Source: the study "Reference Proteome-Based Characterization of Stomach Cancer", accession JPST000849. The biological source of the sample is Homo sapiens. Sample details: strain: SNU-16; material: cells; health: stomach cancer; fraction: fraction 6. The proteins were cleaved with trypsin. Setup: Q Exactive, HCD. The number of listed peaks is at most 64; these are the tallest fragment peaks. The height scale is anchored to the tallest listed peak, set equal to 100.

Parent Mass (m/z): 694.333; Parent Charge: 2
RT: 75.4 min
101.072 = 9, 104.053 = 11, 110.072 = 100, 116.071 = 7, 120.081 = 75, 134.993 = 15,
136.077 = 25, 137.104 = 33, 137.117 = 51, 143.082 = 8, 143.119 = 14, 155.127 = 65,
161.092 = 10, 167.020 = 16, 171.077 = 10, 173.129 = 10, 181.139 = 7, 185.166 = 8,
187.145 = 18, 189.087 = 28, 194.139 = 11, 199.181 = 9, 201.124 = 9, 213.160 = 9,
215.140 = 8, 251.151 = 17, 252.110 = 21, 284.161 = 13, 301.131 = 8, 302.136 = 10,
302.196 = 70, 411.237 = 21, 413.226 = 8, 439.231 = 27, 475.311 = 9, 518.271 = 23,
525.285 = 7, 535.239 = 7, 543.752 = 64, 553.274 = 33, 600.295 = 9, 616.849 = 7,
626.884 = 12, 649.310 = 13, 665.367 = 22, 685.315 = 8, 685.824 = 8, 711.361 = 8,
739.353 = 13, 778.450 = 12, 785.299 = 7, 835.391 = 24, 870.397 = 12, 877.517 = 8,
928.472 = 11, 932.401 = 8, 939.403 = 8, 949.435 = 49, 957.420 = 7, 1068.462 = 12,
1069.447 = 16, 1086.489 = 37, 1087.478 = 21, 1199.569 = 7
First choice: STLHNWMSEFK(+8.01)
Confidence: 99%
Modifications: a heavy SILAC label on K11; Elemental formula: C56[13C]6H90N14[15N]2O18S; Theoretical neutral mass: 1386.6482 Da; Matched intensity: 70%; Bond coverage: 9 of 10; Observed mass: 1386.651 Da
Ion assignments: {"155.127": "y(1)", "302.196": "y(2)", "518.271": "y(4)", "649.310": "y(5)", "835.391": "y(6)", "949.435": "y(7)", "543.752": "y(8)++", "1199.569": "y(9)", "600.295": "y(9)++", "189.087": "b(2)", "439.231": "b(4)", "553.274": "b(5)", "739.353": "b(6)", "870.397": "b(7)", "957.420": "b(8)", "137.117": "y(1)-H2O", "413.226": "y(3)-H2O", "932.401": "y(7)-NH3", "535.239": "y(8)-NH3++", "171.077": "b(2)-H2O", "284.161": "b(3)-H2O", "1068.462": "b(9)-H2O", "1069.447": "b(9)-NH3", "161.092": "a(2)", "411.237": "a(4)", "711.361": "a(6)", "685.824": "prec-NH3++", "187.145": "internal TL-CO", "215.140": "internal TL", "251.151": "internal LH", "252.110": "internal HN", "301.131": "internal NW", "104.053": "immonium M", "110.072": "immonium H", "120.081": "immonium F"}